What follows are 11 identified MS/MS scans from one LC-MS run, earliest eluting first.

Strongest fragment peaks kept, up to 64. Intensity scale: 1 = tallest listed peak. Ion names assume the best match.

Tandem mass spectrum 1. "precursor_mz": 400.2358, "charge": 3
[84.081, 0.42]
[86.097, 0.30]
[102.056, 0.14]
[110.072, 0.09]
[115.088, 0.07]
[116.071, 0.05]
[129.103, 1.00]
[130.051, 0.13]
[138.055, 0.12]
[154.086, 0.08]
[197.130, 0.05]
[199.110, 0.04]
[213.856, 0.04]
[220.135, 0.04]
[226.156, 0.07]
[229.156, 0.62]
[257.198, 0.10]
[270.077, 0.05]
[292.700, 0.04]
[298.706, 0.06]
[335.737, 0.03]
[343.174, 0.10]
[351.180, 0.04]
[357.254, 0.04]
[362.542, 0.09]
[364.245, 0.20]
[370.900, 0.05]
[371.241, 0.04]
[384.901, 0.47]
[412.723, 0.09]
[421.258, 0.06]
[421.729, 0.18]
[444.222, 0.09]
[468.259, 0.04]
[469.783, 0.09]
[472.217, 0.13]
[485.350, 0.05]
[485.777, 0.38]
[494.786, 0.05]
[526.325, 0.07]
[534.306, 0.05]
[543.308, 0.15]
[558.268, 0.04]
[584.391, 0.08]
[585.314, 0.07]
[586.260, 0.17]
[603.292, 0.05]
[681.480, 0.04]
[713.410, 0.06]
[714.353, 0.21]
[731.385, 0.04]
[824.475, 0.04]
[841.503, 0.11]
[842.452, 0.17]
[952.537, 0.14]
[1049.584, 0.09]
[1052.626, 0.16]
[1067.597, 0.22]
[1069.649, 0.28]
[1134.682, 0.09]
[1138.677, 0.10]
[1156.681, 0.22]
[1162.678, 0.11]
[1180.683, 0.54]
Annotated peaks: 229.156 [y2+] | 84.081 [imm K-NH3] | 485.777 [b9++] | 86.097 [imm L/I] | 1069.649 [y10+] | 1067.597 [b10+] | 714.353 [b7+] | 364.245 [y7++] | 421.729 [b8++] | 586.260 [b6+] | 842.452 [b8+] | 1052.626 [y10-NH3+] | 952.537 [b9-H2O+] | 102.056 [a1+] | 472.217 [b4+] | 130.051 [b1+] | 343.174 [b3+] | 257.198 [int KK] | 412.723 [b8-H2O++] | 444.222 [a4+] | 1049.584 [b10-H2O+] | 526.325 [y10-H2O++] | 226.156 [int KP] | 298.706 [y5-NH3++] | 534.306 [b10++] | 485.350 [y4+] | 558.268 [a6+] | 357.254 [y3+] | 371.241 [int GGKK] | 335.737 [y6++]
Top hit: (ac)-SGREGGKKKPL
Confidence in the match: 0.99
PTMs: acetylation on the N-terminus
Molecular formula: C51H91N17O16
Precursor mass error: +2.2 ppm
Intensity explained: 53%
Backbone bonds with an ion: 9 of 10
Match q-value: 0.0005
Protein match: Translation machinery-associated protein 7 (TMA7, Q9Y2S6)
Precursor neutral mass: 1197.686 Da

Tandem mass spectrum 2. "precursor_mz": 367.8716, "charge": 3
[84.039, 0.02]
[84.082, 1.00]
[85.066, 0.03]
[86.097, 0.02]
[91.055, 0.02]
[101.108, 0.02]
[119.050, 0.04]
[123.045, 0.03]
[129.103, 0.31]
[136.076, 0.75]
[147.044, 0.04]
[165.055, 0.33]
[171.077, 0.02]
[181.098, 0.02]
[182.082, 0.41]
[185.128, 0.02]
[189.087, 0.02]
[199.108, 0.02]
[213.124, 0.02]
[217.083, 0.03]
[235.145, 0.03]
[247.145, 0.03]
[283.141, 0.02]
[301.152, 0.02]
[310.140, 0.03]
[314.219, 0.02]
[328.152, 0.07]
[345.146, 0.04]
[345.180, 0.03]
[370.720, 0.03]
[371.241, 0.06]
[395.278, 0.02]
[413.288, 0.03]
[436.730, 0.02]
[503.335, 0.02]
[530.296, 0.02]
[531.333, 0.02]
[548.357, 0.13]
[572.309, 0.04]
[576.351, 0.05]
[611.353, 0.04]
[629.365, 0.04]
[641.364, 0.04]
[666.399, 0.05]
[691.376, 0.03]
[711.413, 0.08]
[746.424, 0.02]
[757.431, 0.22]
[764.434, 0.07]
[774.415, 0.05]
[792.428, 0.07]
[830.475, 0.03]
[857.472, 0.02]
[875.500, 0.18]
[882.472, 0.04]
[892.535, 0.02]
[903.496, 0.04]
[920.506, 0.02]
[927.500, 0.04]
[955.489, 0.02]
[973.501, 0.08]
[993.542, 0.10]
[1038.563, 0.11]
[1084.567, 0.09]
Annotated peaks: 84.082 [imm K-NH3] | 136.076 [imm Y] | 182.082 [y1+] | 757.431 [y6+] | 973.501 [y8+] | 328.152 [b3-NH3+] | 345.146 [y2+] | 572.309 [y4+] | 903.496 [b8-NH3+] | 641.364 [b6-NH3+] | 345.180 [b3+] | 413.288 [int GKKV] | 370.720 [b7-NH3++] | 530.296 [b5+] | 955.489 [y8-H2O+] | 101.108 [a1+] | 213.124 [b2-NH3+] | 436.730 [y7++] | 301.152 [int DGK] | 314.219 [int GKK]
Top hit: KTDGKKVYY
Confidence in the match: 0.99
PTMs: none
Molecular formula: C51H80N12O15
Precursor mass error: +5.8 ppm
Intensity explained: 54%
Backbone bonds with an ion: 6 of 8
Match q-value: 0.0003
Protein match: Calpain-7 (CAPN7, Q9Y6W3)
Precursor neutral mass: 1100.593 Da

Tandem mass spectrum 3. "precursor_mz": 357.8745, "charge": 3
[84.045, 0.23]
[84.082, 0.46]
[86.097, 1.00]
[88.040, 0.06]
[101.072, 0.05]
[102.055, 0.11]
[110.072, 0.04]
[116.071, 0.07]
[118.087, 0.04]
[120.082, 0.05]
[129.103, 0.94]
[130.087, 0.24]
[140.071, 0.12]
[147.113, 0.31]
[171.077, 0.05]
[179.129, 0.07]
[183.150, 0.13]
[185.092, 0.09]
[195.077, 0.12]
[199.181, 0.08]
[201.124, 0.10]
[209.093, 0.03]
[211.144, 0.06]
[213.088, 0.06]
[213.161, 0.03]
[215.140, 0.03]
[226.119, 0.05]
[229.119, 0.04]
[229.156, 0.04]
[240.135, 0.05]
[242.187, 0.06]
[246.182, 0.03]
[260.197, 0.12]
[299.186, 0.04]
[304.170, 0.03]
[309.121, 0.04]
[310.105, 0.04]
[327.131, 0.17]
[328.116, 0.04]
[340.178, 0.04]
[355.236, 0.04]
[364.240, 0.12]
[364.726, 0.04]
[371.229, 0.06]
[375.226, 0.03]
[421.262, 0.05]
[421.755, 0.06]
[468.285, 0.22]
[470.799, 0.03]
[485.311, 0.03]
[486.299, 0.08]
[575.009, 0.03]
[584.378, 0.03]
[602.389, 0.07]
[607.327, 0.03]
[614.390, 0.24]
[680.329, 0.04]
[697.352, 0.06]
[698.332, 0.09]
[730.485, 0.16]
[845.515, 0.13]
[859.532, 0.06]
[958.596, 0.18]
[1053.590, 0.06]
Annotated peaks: 86.097 [imm L/I] | 129.103 [y1-H2O+] | 84.082 [imm K-NH3] | 147.113 [y1+] | 614.390 [y5+] | 130.087 [y1-NH3+] | 84.045 [imm E-H2O] | 468.285 [y4-H2O+] | 327.131 [b3-H2O+] | 183.150 [int PL-CO] | 260.197 [y2+] | 364.240 [y6++] | 102.055 [imm E] | 201.124 [int DL-CO] | 698.332 [b6-NH3+] | 486.299 [y4+] | 179.129 [y3++] | 697.352 [b6-H2O+] | 421.755 [y7++] | 242.187 [y2-H2O+] | 211.144 [int PL] | 371.229 [int LKE] | 213.088 [b2-NH3+] | 88.040 [imm D] | 101.072 [a1+] | 299.186 [y5-NH3++] | 328.116 [b3-NH3+] | 355.236 [y6-H2O++] | 229.119 [int DL]
Top hit: QTDLKEPLK
Confidence in the match: 0.99
PTMs: none
Molecular formula: C47H82N12O16
Precursor mass error: +4.2 ppm
Intensity explained: 72%
Backbone bonds with an ion: 7 of 8
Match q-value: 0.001
Protein match: Glia-derived nexin (SERPINE2, P07093)
Precursor neutral mass: 1070.602 Da

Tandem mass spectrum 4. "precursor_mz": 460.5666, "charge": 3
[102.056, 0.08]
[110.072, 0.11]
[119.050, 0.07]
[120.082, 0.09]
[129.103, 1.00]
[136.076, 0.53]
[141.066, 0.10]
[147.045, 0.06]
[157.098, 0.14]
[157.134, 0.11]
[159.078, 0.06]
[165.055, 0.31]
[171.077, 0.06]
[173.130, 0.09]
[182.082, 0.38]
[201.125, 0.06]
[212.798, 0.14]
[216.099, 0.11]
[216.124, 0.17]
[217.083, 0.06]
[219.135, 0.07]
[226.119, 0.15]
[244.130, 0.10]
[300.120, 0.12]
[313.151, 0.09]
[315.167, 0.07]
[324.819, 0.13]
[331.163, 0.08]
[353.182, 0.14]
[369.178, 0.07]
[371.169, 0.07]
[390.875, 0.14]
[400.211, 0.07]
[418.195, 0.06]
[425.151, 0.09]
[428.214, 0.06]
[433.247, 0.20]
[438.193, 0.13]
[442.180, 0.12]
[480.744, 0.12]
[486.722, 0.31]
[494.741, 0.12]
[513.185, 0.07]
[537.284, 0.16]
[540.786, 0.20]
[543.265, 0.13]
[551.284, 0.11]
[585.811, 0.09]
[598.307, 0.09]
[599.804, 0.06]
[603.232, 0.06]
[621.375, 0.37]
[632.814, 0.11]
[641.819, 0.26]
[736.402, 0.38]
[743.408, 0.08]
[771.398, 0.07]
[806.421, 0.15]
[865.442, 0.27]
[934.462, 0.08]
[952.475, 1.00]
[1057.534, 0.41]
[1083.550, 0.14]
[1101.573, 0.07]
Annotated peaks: 952.475 [y8+] | 136.076 [imm Y] | 182.082 [y1+] | 736.402 [y6+] | 621.375 [y5+] | 486.722 [b9++] | 865.442 [y7+] | 641.819 [y11++] | 540.786 [y9++] | 157.098 [a2+] | 543.265 [b10++] | 300.120 [b3+] | 632.814 [y11-H2O++] | 244.130 [int DK] | 598.307 [y10++] | 313.151 [int SDK-H2O] | 102.056 [imm E] | 934.462 [y8-H2O+] | 331.163 [int SDK] | 418.195 [int SDKS] | 428.214 [b4+] | 217.083 [int SE] | 599.804 [b11++]
Top hit: PSDKSEDGRLIY
Confidence in the match: 0.99
PTMs: none
Molecular formula: C59H94N16O22
Precursor mass error: +3.7 ppm
Intensity explained: 47%
Backbone bonds with an ion: 10 of 11
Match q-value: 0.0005
Protein match: Transmembrane protein 70, mitochondrial (TMEM70, Q9BUB7)
Precursor neutral mass: 1378.678 Da

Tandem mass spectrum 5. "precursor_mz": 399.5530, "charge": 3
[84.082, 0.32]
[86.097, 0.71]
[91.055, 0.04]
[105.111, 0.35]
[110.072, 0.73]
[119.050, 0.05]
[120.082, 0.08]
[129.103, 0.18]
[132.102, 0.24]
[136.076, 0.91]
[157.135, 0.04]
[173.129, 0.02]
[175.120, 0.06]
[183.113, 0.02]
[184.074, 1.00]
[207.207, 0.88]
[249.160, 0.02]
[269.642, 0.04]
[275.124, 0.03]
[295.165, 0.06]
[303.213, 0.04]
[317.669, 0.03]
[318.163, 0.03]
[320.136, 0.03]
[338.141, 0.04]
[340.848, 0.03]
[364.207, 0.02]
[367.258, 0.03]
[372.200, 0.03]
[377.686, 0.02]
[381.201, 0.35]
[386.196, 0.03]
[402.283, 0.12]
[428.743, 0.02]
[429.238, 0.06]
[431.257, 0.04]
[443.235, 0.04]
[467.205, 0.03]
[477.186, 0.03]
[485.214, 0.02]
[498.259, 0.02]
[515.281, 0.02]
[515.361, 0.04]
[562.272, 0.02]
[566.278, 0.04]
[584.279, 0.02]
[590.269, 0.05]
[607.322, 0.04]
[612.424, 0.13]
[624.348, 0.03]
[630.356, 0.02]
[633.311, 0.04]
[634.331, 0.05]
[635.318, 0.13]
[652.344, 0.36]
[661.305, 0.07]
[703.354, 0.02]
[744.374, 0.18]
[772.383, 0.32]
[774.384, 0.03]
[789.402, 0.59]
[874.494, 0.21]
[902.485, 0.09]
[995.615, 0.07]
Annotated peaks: 136.076 [imm Y] | 110.072 [imm H] | 86.097 [imm L/I] | 789.402 [b7+] | 652.344 [b6+] | 84.082 [imm K-NH3] | 132.102 [y1+] | 874.494 [a8+] | 635.318 [b6-NH3+] | 902.485 [b8+] | 295.165 [y2+] | 634.331 [b6-H2O+] | 443.235 [b8-NH3++] | 275.124 [int HH] | 386.196 [b7-H2O++] | 624.348 [a6+] | 477.186 [int SDHH] | 318.163 [b6-NH3++] | 317.669 [b6-H2O++] | 183.113 [b2-NH3+] | 498.259 [b5-NH3+] | 515.281 [b5+]
Top hit: KALSDHHIYL
Confidence in the match: 0.98
PTMs: none
Molecular formula: C55H85N15O15
Precursor mass error: +1.8 ppm
Intensity explained: 50%
Backbone bonds with an ion: 5 of 9
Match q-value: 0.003
Protein match: Fructose-bisphosphate aldolase A (ALDOA, P04075)
Precursor neutral mass: 1195.637 Da

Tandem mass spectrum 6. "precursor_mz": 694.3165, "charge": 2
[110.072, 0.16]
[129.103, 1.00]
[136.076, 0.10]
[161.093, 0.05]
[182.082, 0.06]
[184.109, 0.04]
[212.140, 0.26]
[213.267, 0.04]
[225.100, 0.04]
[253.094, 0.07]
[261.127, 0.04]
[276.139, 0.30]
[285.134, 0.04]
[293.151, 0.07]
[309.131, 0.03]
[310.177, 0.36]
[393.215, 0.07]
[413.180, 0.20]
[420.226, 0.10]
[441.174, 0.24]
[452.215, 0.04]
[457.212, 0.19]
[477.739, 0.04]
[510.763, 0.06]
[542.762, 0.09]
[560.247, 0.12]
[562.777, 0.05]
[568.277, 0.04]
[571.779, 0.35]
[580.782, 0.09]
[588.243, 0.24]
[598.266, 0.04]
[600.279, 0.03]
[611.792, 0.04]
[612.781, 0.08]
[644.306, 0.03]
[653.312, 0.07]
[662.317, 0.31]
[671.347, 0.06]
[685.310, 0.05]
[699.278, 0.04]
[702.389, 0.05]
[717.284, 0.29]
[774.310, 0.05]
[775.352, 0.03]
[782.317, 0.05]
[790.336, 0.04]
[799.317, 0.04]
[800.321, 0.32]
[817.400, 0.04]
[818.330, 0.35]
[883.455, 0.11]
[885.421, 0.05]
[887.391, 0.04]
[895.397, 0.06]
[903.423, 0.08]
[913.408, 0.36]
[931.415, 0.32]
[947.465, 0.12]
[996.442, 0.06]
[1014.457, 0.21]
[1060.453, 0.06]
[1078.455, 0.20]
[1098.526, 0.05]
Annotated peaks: 310.177 [y2+] | 913.408 [b8-H2O+] | 818.330 [b7+] | 931.415 [b8+] | 800.321 [b7-H2O+] | 662.317 [prec-CH4SO++] | 276.139 [int M(ox)K] | 717.284 [b6+] | 441.174 [b4+] | 588.243 [b5+] | 1014.457 [b9-CH4SO+] | 1078.455 [b9+] | 413.180 [a4+] | 457.212 [y3+] | 110.072 [imm H] | 560.247 [a5+] | 947.465 [y7+] | 883.455 [y7-CH4SO+] | 136.076 [imm Y] | 542.762 [y8++] | 903.423 [a8+] | 393.215 [y3-CH4SO+] | 293.151 [y2-NH3+] | 253.094 [int DH] | 510.763 [y8-CH4SO++] | 1060.453 [b9-H2O+] | 671.347 [y5+] | 182.082 [y1+] | 685.310 [prec-H2O++] | 161.093 [a2+] | 699.278 [b6-H2O+] | 261.127 [int IM(ox)] | 285.134 [int HF] | 225.100 [int DH-CO] | 790.336 [a7+] | 568.277 [y9-CH4SO++] | 600.279 [y9++]
Top hit: TSDHFETIM(ox)KY
Confidence in the match: 0.99
PTMs: oxidation on M9
Molecular formula: C61H90N14O21S
Precursor mass error: +4.2 ppm
Intensity explained: 66%
Backbone bonds with an ion: 9 of 10
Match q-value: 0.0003
Protein match: Bifunctional glutamate/proline--tRNA ligase (EPRS1, P07814)
Precursor neutral mass: 1386.618 Da

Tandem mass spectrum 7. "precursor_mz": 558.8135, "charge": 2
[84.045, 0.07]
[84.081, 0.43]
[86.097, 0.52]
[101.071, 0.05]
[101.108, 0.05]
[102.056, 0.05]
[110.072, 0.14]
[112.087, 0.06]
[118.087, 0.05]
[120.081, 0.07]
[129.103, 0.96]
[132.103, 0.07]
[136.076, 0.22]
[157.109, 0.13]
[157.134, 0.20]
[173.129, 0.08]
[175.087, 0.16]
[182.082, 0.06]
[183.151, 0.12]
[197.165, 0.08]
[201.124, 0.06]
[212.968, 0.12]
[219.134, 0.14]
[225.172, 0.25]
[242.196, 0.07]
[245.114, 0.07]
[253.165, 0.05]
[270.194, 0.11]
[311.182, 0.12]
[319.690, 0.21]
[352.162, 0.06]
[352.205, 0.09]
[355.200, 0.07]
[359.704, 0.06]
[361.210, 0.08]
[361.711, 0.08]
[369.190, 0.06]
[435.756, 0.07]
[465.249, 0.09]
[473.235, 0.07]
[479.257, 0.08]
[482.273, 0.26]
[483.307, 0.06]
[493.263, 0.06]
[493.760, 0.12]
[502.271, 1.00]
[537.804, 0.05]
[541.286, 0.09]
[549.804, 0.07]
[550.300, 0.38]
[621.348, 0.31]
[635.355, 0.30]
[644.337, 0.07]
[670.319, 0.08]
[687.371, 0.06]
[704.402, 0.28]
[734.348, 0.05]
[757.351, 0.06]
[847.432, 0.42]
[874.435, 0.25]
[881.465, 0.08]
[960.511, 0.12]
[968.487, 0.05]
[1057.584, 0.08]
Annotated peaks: 86.097 [imm L/I] | 847.432 [y7+] | 550.300 [prec-NH3++] | 621.348 [b5-NH3+] | 635.355 [y5+] | 482.273 [b4+] | 136.076 [imm Y] | 319.690 [b5++] | 219.134 [y2+] | 960.511 [y8+] | 311.182 [b5-NH3++] | 270.194 [b2+] | 465.249 [b4-NH3+] | 881.465 [b7-NH3+] | 479.257 [y4+] | 132.103 [y1+] | 242.196 [a2+] | 549.804 [prec-H2O++] | 112.087 [imm R-NH3] | 359.704 [b6-NH3++] | 369.190 [int PDR] | 493.263 [b8++] | 201.124 [y2-H2O+] | 253.165 [b2-NH3+] | 968.487 [b8-NH3+]
Top hit: RIPDRPYSL
Confidence in the match: 0.99
PTMs: none
Molecular formula: C50H81N15O14
Precursor mass error: +3.3 ppm
Intensity explained: 40%
Backbone bonds with an ion: 6 of 8
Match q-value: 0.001
Protein match: LanC-like protein 2 (LANCL2, Q9NS86)
Precursor neutral mass: 1115.612 Da

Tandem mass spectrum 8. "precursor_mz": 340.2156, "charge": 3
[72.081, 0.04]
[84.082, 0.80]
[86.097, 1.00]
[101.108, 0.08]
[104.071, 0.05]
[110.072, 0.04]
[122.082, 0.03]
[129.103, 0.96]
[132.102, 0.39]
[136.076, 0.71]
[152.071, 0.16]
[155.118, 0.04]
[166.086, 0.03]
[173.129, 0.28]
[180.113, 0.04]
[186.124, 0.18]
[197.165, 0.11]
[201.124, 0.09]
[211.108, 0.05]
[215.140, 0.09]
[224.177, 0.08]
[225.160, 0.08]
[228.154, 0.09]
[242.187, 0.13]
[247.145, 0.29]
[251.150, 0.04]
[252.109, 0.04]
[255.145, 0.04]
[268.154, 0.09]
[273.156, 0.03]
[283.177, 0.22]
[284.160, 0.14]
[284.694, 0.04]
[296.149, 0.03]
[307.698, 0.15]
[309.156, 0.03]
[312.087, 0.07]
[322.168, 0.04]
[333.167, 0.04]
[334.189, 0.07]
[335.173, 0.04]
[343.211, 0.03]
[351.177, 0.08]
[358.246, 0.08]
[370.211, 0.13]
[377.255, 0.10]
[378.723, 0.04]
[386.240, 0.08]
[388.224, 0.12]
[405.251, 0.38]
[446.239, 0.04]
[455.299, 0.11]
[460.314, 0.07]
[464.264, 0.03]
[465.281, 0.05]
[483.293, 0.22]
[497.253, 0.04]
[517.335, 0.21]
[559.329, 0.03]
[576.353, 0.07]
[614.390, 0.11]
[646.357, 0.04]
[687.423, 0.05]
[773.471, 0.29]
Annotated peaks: 86.097 [imm L/I] | 84.082 [imm K-NH3] | 136.076 [imm Y] | 132.102 [y1+] | 405.251 [b3+] | 483.293 [int PGKSL] | 283.177 [int PGK] | 517.335 [y5+] | 307.698 [y6++] | 370.211 [int PGKS] | 242.187 [b2+] | 388.224 [b3-NH3+] | 614.390 [y6+] | 377.255 [a3+] | 224.177 [b2-H2O+] | 101.108 [a1+] | 225.160 [b2-NH3+] | 386.240 [int GKSL] | 460.314 [y4+] | 687.423 [b6+] | 255.145 [int GKS-H2O] | 378.723 [b7-H2O++] | 446.239 [int YPGK] | 273.156 [int GKS] | 559.329 [b5+]
Top hit: KLYPGKSLL
Confidence in the match: 0.99
PTMs: none
Molecular formula: C49H83N11O12
Precursor mass error: +2.6 ppm
Intensity explained: 57%
Backbone bonds with an ion: 6 of 8
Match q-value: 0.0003
Protein match: Anoctamin-10 (ANO10, Q9NW15)
Precursor neutral mass: 1017.625 Da

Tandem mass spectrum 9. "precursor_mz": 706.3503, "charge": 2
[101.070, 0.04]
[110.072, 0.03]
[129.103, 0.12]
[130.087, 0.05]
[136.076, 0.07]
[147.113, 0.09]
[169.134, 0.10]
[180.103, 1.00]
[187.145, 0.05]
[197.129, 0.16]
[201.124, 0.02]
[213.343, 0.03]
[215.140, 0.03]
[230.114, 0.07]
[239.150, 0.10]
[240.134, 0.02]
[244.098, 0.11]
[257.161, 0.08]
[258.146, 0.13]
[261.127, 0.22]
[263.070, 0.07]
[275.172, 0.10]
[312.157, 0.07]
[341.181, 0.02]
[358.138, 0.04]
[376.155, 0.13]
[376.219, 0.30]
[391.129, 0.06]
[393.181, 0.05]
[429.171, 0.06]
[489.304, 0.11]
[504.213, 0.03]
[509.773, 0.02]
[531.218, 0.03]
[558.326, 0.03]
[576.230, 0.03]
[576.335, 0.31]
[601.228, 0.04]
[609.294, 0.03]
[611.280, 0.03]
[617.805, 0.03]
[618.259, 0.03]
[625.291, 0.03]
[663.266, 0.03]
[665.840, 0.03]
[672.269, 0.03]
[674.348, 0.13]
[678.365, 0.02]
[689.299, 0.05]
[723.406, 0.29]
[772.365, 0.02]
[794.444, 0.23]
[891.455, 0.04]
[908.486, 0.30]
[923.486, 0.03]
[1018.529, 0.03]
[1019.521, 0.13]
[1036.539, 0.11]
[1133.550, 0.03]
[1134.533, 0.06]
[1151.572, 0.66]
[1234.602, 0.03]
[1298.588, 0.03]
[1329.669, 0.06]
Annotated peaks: 1151.572 [y10+] | 576.335 [y5+] | 908.486 [y8+] | 376.219 [y3+] | 723.406 [y6+] | 794.444 [y7+] | 261.127 [b2+] | 197.129 [b2-CH4SO+] | 376.155 [b3+] | 1019.521 [y9-NH3+] | 674.348 [prec-CH4SO++] | 258.146 [y2-NH3+] | 129.103 [y1-H2O+] | 489.304 [y4+] | 1036.539 [y9+] | 275.172 [y2+] | 147.113 [y1+] | 257.161 [y2-H2O+] | 312.157 [b3-CH4SO+] | 263.070 [int M(ox)D] | 230.114 [int TQ] | 429.171 [int DQNA] | 391.129 [int M(ox)DQ] | 689.299 [b6+] | 130.087 [y1-NH3+] | 187.145 [int LT-CO] | 101.070 [imm Q] | 358.138 [int DQN] | 601.228 [b5-NH3+] | 891.455 [y8-NH3+] | 1234.602 [y11-CH4SO+] | 625.291 [b6-CH4SO+] | 504.213 [b4+] | 618.259 [b5+] | 672.269 [b6-NH3+] | 215.140 [int LT] | 558.326 [y5-H2O+] | 1018.529 [y9-H2O+] | 772.365 [b7-CH4SO+] | 201.124 [int SL] | 509.773 [y9-H2O++]
Top hit: LM(ox)DQNAFSLTQK
Confidence in the match: 0.99
PTMs: oxidation on M2
Molecular formula: C60H98N16O21S
Precursor mass error: +3.3 ppm
Intensity explained: 70%
Backbone bonds with an ion: 10 of 11
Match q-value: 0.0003
Protein match: General transcription factor IIH subunit 5 (GTF2H5, Q6ZYL4)
Precursor neutral mass: 1410.686 Da

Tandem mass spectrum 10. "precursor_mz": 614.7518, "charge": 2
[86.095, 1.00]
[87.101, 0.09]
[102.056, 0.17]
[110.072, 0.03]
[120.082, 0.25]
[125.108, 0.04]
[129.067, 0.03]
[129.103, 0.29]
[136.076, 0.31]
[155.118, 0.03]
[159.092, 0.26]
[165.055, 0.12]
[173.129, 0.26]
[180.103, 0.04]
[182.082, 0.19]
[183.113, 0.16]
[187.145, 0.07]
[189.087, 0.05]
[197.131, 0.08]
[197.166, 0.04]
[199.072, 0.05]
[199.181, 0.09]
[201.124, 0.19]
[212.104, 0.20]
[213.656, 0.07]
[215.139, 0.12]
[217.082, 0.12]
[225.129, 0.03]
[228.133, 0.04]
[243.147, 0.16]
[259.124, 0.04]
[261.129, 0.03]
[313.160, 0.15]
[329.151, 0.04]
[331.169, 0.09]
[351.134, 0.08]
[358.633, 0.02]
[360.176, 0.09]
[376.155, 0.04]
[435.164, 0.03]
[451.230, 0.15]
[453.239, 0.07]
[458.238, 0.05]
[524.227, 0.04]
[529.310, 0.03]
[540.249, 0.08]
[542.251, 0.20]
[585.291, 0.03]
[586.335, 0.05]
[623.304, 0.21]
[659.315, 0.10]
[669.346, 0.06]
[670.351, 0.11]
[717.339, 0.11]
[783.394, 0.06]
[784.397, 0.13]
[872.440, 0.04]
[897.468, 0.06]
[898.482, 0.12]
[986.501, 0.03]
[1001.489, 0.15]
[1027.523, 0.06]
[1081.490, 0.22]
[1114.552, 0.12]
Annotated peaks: 86.095 [imm L/I] | 136.076 [imm Y] | 159.092 [imm W] | 182.082 [y1+] | 102.056 [imm E] | 87.101 [imm L/I 13C] | 197.131 [b2-CH4SO+] | 376.155 [b3+] | 261.129 [b2+]
Top hit: IM(ox)DENNQWY
Confidence in the match: 0.85
PTMs: oxidation on M2
Molecular formula: C53H73N13O19S
Precursor mass error: +2.0 ppm
Intensity explained: 29%
Backbone bonds with an ion: 3 of 8
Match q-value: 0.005
Protein match: Transcriptional regulator ATRX (ATRX, P46100)
Precursor neutral mass: 1227.489 Da

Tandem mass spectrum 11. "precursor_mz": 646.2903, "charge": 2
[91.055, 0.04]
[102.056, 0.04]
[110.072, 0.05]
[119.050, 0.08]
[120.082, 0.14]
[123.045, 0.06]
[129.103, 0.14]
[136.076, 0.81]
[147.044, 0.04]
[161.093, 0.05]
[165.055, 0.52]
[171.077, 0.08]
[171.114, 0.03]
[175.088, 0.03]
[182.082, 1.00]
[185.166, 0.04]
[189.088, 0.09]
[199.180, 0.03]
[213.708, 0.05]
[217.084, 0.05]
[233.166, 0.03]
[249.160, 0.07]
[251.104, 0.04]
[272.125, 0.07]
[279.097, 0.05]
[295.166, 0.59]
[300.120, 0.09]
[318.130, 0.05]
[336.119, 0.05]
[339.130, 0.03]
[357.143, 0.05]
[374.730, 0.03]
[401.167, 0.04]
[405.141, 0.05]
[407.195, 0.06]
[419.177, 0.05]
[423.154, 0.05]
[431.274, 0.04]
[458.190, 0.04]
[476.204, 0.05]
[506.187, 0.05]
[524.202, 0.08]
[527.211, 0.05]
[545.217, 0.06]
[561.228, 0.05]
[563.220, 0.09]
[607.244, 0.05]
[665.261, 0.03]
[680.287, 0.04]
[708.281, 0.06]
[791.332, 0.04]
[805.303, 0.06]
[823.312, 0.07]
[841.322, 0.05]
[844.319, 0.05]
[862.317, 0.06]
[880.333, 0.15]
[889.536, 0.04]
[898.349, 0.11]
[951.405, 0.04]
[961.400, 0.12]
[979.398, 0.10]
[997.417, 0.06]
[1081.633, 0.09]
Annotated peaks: 182.082 [y1+] | 136.076 [imm Y] | 295.166 [y2+] | 880.333 [b9-H2O+] | 898.349 [b9+] | 979.398 [b10-H2O+] | 189.088 [b2+] | 300.120 [b3-H2O+] | 171.077 [b2-H2O+] | 823.312 [b8-H2O+] | 272.125 [int DGV] | 997.417 [b10+] | 545.217 [b6-H2O+] | 708.281 [b7-H2O+] | 318.130 [b3+] | 336.119 [int YDG] | 476.204 [b5+] | 279.097 [int YD] | 419.177 [b4+] | 423.154 [int GSYD] | 161.093 [a2+] | 841.322 [b8+] | 217.084 [int SE] | 102.056 [imm E] | 401.167 [b4-H2O+] | 458.190 [b5-H2O+] | 251.104 [int SY]
Top hit: TSETGSYDGVLY
Confidence in the match: 0.99
PTMs: none
Molecular formula: C56H82N12O23
Precursor mass error: +3.5 ppm
Intensity explained: 61%
Backbone bonds with an ion: 8 of 11
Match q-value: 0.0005
Protein match: GATOR2 complex protein MIOS (MIOS, Q9NXC5)
Precursor neutral mass: 1290.566 Da

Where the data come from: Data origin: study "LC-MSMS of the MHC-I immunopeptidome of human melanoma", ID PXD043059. The sample was obtained from Homo sapiens. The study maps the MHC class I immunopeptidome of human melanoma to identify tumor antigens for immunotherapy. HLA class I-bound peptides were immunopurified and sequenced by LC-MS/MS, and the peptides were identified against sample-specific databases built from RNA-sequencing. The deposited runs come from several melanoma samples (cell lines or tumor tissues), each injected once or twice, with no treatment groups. The sample: extract: MHC class I immunoprecipitated peptides. The analysis was done without digesting the sample with a protease. Acquisition was done on orbitrap.